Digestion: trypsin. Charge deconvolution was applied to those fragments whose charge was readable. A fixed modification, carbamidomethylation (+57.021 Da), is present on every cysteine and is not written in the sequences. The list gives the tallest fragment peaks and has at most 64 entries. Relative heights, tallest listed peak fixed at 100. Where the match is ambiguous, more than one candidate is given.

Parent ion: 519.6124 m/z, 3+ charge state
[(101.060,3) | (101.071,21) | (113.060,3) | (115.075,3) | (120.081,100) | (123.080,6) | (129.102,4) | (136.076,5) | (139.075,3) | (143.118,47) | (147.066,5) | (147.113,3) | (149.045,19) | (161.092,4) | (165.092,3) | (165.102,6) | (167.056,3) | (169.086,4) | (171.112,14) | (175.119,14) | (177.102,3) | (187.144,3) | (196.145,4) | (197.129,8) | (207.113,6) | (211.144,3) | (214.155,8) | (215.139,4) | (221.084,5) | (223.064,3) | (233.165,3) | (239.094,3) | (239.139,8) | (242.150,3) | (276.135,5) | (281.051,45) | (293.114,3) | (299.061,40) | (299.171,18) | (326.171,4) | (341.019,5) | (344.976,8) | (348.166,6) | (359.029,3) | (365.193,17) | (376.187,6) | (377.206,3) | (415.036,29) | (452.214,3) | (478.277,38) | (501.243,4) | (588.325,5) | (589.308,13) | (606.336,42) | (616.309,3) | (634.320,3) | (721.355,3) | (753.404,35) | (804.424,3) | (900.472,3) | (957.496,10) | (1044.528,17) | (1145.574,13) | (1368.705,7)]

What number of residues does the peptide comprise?
Residue count: 13.

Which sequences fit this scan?
GIQITSGFFQIW(kyn)R
ID confidence: 90%
Also possible: none in contention

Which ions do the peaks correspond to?
101.07 Imm-Q, 120.08 Imm-F, 143.12 a2, 171.11 b2, 175.12 y1, 187.14 internal IT-CO, 197.13 internal IT-H2O, 214.16 internal IQ-CO, 215.14 internal IT, 242.15 internal IQ, 276.14 internal FQ, 299.17 b3, 348.17 y2-NH3, 365.19 y2, 377.21 y5^2+, 478.28 y3, 588.33 y4-H2O, 589.31 y4-NH3, 606.34 y4, 753.40 y5, 804.42 b8, 900.47 y6, 957.50 y7, 1044.53 y8, 1145.57 y9, 1368.71 y11-H2O

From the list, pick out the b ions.
b2, b3 and b8.